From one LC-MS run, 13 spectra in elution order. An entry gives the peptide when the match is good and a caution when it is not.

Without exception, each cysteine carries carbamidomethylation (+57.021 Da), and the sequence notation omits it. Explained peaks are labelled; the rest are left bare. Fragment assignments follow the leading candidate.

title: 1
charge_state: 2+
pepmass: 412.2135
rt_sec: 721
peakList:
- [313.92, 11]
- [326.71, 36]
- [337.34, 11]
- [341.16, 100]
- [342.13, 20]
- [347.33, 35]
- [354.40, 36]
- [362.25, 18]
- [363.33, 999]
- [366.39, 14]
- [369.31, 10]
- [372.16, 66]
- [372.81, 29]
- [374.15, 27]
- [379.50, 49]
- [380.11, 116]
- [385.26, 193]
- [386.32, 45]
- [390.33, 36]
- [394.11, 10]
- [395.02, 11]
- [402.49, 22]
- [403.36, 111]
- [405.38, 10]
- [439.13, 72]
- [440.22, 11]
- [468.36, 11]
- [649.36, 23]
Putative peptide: no peptide assigned

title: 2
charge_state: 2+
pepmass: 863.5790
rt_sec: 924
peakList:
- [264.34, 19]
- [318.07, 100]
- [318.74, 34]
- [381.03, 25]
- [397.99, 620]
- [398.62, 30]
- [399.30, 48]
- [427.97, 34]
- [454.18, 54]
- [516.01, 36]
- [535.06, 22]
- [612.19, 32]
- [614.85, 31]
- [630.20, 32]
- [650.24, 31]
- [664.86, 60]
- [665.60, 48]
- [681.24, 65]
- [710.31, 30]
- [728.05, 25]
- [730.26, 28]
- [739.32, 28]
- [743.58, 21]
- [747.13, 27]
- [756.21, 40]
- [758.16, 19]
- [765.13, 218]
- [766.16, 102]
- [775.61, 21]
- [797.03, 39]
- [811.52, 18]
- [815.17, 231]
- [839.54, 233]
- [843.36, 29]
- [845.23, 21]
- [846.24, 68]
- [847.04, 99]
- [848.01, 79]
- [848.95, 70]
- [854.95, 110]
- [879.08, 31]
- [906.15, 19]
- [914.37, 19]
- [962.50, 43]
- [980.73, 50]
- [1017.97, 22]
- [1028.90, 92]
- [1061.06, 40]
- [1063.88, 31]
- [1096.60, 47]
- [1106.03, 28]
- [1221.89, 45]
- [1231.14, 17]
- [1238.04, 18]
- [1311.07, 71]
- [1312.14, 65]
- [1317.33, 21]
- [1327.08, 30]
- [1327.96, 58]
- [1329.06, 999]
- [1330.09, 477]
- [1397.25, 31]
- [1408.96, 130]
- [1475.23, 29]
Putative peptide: not identified

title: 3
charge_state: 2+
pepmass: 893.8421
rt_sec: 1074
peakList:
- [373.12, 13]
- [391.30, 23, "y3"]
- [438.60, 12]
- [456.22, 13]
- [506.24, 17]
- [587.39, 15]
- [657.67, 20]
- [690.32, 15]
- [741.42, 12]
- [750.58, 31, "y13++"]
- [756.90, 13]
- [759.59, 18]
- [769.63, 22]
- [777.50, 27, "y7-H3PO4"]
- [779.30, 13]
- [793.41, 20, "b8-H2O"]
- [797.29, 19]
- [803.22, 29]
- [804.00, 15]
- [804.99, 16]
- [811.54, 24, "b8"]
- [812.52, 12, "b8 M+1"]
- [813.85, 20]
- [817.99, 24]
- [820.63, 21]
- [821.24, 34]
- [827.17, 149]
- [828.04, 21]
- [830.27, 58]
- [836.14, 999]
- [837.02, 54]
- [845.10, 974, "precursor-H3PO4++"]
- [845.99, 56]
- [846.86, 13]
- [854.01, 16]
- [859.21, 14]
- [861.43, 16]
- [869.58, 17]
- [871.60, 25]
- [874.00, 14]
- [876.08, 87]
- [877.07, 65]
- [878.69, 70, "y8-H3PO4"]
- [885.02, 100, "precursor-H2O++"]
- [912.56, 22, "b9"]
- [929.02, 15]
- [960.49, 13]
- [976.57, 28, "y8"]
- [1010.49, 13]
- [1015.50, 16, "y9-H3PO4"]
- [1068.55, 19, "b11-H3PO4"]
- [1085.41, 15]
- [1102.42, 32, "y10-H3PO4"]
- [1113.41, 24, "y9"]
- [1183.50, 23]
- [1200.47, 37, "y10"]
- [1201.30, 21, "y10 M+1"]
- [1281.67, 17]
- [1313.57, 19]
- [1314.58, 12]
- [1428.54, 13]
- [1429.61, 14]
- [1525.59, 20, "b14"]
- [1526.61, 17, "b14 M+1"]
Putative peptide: TGEADLSHTSS[Phospho]DDESR [0.50] / TGEADLSHTS[Phospho]SDDESR [0.40] / TGEADLSHT[Phospho]SSDDESR [0.10]
Too few site-determining ions to place the modification firmly.

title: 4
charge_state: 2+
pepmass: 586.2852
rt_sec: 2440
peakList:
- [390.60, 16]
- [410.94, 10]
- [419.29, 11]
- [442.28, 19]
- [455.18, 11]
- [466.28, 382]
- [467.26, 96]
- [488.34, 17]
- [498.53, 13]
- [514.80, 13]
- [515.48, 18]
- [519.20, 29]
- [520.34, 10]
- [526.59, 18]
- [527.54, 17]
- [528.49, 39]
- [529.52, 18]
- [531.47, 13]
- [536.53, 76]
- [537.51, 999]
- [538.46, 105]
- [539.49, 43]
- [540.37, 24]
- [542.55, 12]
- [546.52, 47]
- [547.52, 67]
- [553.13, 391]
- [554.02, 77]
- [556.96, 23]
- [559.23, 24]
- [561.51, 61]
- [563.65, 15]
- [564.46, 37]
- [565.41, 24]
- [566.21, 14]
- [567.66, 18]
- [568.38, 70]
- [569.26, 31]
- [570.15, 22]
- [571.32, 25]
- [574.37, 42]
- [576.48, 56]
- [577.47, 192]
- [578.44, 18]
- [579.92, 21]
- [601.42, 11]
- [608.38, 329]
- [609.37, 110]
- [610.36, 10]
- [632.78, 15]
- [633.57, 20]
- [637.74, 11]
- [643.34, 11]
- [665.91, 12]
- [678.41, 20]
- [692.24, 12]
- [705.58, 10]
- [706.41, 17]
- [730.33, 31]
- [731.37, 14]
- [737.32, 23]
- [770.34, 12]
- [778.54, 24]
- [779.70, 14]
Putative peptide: unknown

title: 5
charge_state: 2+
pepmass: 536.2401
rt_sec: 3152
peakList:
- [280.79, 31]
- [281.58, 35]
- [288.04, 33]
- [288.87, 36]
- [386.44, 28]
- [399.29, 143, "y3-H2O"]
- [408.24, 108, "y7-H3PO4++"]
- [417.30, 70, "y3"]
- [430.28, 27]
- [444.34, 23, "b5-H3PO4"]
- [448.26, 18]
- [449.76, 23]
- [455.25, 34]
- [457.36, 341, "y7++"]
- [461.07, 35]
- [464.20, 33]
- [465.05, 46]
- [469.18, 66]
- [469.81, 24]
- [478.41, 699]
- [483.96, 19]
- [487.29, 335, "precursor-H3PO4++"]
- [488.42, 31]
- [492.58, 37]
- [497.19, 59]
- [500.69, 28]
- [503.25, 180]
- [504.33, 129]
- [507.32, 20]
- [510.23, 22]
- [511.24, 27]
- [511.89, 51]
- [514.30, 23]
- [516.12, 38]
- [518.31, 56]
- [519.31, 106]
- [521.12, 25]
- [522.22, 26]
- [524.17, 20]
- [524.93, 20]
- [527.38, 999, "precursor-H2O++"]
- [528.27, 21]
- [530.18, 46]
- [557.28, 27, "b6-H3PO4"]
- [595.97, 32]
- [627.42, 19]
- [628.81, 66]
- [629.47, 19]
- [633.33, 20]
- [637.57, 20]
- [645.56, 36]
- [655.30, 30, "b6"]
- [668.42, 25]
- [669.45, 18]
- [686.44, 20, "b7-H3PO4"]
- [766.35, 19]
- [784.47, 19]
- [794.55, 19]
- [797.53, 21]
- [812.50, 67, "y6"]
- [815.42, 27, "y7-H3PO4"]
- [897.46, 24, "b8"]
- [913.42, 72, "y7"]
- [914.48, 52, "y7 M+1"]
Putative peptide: SATS[Phospho]DLELR [0.90] / SAT[Phospho]SDLELR [0.05]
Too few site-determining ions to place the modification firmly.
Formula: C40H71N12O20P
Mass error: +1.1 ppm
Order not fixed by the main ion series: S1-A2, S4-L6, E7-L8

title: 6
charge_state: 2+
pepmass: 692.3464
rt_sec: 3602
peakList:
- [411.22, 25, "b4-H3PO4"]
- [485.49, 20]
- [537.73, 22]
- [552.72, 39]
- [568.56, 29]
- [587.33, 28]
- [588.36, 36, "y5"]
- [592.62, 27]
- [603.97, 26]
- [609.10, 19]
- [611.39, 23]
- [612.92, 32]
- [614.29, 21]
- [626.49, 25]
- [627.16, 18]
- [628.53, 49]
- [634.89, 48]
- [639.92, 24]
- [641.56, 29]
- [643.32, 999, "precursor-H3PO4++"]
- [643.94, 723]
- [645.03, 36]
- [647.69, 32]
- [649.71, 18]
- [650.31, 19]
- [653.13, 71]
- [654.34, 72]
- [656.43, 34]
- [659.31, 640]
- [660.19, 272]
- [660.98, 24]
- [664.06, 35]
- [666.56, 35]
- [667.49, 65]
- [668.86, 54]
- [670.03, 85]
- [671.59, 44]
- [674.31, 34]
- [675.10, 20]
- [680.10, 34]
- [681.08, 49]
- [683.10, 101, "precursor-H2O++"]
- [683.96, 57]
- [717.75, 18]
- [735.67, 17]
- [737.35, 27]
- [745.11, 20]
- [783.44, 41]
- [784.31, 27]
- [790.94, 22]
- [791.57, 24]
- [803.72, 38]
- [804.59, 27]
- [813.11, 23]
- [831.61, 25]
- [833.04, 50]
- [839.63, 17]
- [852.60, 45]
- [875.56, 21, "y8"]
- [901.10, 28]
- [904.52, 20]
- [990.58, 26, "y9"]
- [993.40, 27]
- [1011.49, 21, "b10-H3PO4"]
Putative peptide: S[Phospho]LLDASEEAIKK [0.70]

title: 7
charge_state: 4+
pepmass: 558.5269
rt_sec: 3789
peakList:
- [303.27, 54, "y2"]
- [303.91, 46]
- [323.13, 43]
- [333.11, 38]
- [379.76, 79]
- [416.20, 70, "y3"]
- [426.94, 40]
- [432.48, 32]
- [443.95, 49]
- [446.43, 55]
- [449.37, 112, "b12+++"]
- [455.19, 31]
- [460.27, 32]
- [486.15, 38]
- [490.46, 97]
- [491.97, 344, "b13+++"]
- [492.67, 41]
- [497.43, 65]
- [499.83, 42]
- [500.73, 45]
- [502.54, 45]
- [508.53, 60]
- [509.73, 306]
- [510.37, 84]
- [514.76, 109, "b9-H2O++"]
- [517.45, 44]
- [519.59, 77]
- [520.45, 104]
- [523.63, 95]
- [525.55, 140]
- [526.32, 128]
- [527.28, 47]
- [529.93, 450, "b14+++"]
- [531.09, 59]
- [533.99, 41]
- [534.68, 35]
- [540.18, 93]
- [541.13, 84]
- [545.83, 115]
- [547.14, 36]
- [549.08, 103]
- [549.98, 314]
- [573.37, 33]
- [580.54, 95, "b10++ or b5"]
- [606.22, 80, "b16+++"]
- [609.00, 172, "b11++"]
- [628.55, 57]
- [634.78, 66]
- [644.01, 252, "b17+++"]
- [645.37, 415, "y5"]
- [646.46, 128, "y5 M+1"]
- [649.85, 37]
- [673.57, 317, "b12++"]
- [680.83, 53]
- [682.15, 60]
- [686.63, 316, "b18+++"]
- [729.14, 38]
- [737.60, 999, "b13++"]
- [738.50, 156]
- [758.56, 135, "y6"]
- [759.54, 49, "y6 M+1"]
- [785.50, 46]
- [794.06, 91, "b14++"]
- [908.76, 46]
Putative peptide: KKHADS[Phospho]VAELGEQIDNLQR [0.99]
Formula: C90H152N29O35P
Mass error: +1.9 ppm
Order not fixed by the main ion series: K1-G11, D15-N16

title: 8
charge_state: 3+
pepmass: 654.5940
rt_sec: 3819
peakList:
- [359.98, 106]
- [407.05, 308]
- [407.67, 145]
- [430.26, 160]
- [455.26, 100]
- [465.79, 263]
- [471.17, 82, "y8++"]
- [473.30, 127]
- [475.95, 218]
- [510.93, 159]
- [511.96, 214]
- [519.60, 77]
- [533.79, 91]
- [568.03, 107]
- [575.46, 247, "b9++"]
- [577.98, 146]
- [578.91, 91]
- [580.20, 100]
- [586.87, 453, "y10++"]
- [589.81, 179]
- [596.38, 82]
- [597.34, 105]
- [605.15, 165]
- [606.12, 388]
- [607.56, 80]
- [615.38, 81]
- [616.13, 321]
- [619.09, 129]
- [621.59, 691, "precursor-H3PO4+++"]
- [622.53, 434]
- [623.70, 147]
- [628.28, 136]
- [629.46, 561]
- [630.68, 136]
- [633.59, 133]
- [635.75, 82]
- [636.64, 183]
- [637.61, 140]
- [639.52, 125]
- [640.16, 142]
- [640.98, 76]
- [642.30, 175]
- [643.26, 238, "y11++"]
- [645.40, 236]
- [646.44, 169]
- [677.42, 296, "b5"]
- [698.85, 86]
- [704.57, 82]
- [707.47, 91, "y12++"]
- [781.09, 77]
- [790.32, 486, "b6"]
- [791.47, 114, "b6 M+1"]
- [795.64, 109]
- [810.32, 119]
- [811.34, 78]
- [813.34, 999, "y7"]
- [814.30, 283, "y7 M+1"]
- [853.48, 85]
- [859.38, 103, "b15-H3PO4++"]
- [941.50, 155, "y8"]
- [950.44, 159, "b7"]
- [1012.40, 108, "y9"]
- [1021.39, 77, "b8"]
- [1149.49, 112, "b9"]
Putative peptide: DCLCQLCAQPMSSS[Phospho]PK [0.45] / DCLCQLCAQPMSS[Phospho]SPK [0.25] / DCLCQLCAQPMS[Phospho]SSPK [0.25]
Too few site-determining ions to place the modification firmly.

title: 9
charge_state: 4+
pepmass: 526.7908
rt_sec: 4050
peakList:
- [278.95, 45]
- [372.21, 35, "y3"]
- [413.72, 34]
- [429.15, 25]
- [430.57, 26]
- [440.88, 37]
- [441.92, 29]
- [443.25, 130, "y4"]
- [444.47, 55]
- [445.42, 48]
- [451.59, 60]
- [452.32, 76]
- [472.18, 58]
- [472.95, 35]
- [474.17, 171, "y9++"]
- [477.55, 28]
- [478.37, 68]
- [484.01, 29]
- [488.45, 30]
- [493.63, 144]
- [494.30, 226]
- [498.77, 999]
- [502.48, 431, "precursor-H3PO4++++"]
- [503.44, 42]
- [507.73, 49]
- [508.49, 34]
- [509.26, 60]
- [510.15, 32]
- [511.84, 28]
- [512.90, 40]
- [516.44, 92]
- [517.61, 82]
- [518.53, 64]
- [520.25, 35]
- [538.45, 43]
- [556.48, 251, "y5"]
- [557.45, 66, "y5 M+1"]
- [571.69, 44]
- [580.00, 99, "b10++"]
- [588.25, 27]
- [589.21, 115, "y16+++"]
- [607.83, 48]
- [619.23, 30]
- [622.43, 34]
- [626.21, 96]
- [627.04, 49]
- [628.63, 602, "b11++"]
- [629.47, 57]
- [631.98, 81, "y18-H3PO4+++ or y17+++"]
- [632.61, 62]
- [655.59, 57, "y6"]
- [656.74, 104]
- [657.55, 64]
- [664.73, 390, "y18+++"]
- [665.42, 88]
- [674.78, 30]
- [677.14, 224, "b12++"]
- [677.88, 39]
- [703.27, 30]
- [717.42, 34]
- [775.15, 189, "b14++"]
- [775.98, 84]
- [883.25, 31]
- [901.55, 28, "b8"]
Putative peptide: IPEPSS[Phospho]PIKEPPPVLAKPK [0.75] / IPEPS[Phospho]SPIKEPPPVLAKPK [0.25]
Too few site-determining ions to place the modification firmly.

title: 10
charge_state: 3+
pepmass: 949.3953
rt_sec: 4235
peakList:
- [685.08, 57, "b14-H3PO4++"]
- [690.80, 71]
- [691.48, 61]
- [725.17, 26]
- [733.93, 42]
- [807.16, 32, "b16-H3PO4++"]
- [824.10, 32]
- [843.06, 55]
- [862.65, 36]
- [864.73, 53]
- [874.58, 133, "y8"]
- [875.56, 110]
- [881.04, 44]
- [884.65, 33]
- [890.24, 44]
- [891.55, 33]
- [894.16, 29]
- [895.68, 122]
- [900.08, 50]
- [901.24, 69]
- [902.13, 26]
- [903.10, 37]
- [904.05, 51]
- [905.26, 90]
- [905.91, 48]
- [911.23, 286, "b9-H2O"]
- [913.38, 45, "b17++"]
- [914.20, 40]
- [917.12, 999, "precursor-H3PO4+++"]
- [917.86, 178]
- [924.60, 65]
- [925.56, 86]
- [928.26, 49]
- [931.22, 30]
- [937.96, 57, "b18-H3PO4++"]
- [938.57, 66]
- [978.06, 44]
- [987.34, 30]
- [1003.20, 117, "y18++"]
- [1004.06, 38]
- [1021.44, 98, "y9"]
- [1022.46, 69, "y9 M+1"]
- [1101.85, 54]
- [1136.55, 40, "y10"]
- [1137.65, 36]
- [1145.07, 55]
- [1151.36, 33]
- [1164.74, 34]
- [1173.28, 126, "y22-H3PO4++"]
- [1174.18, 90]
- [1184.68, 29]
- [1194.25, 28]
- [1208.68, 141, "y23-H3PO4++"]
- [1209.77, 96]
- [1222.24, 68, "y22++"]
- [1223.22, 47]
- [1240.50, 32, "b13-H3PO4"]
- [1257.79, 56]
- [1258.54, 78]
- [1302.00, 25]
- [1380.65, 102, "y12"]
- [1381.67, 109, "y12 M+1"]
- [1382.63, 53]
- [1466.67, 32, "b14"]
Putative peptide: M[Oxidation]GQAGS[Phospho]TISNSHAQPFDFPDDSQNAK [0.55] / M[Oxidation]GQAGST[Phospho]ISNSHAQPFDFPDDSQNAK [0.20] / M[Oxidation]GQAGSTIS[Phospho]NSHAQPFDFPDDSQNAK [0.10] / M[Oxidation]GQAGSTISNS[Phospho]HAQPFDFPDDSQNAK [0.10]
Too few site-determining ions to place the modification firmly.

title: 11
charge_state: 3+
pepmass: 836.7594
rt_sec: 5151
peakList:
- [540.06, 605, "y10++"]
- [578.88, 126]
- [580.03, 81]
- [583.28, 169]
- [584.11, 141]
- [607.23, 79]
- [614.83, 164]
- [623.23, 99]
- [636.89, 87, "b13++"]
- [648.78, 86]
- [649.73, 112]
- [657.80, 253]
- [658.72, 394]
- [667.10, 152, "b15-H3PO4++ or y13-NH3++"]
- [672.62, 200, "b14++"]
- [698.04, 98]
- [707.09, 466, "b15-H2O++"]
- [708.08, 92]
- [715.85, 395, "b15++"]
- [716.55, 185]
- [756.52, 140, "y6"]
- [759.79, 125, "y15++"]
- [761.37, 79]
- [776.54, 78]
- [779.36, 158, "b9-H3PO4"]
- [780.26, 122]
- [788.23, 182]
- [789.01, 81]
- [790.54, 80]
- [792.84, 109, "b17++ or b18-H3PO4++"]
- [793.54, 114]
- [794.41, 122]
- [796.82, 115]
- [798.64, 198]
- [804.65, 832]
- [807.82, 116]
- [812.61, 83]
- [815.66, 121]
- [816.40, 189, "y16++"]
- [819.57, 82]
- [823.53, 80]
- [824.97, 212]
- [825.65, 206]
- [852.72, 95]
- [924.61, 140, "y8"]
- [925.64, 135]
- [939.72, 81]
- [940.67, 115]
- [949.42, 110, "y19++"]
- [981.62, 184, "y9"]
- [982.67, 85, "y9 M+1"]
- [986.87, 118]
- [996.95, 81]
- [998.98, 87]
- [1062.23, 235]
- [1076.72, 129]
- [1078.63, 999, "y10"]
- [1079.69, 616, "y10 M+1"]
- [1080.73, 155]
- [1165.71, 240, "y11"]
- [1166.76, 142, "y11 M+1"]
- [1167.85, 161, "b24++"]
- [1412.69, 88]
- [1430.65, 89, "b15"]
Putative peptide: GSGRSS[Phospho]PAPNPALASPGPAQLQLVR [0.65] / GS[Phospho]GRSSPAPNPALASPGPAQLQLVR [0.15] / GSGRS[Phospho]SPAPNPALASPGPAQLQLVR [0.15]
Too few site-determining ions to place the modification firmly.

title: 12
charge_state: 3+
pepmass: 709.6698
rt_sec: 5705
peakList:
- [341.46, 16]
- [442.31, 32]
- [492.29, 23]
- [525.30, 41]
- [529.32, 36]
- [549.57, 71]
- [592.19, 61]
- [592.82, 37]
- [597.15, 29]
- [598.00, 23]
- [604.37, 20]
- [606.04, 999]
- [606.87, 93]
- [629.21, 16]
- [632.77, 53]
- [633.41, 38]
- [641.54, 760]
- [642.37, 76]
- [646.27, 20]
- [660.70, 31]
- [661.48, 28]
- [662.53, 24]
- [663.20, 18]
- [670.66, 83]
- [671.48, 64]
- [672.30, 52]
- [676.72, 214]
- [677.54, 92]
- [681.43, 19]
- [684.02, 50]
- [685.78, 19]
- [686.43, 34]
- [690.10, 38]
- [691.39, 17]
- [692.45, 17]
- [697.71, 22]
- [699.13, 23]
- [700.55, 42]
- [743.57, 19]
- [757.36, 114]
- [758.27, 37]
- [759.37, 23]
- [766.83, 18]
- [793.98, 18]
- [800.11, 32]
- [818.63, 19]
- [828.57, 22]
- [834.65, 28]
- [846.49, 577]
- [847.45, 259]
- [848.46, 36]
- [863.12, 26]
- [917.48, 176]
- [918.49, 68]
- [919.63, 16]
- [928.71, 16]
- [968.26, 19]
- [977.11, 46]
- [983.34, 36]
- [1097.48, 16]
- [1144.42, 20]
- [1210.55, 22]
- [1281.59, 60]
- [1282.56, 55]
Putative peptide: no peptide assigned

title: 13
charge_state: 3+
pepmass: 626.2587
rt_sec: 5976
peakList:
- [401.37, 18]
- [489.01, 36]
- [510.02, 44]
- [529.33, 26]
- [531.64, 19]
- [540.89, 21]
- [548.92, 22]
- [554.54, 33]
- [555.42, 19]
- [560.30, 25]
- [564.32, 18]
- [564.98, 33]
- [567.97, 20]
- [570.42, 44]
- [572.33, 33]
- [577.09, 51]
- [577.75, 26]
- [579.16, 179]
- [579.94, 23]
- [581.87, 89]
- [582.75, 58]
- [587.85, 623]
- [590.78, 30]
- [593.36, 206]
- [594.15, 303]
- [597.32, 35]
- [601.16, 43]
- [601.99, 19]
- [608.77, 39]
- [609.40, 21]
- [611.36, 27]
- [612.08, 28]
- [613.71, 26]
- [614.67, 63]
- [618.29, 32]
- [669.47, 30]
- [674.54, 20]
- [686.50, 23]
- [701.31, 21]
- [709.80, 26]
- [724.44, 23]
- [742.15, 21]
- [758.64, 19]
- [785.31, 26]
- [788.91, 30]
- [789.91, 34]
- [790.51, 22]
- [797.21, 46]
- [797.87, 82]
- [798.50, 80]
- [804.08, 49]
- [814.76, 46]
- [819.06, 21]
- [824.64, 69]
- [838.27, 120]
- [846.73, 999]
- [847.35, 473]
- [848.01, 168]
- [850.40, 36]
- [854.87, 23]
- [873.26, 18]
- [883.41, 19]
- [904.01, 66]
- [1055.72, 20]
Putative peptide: no peptide assigned

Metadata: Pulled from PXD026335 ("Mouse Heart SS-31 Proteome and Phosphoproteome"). The sample material stems from Mus musculus. Hearts ground in liquid nitrogen, lysed in 8 M urea, reduced, alkylated and trypsin-digested, then desalted on tC18. Phosphopeptides enriched by Fe-IMAC; nanoLC C18 90 min gradient on an Orbitrap Velos, top-20 CID data-dependent acquisition. Experimental condition: material: heart; extract: phosphopeptide enrichment (Fe-IMAC); method: LTQ Orbitrap Velos, CID ion trap MS/MS. Proteins were subjected to digestion with trypsin. Note that fragmentation was by CID. Fragments were measured at unit resolution, so match them within 0.5 m/z.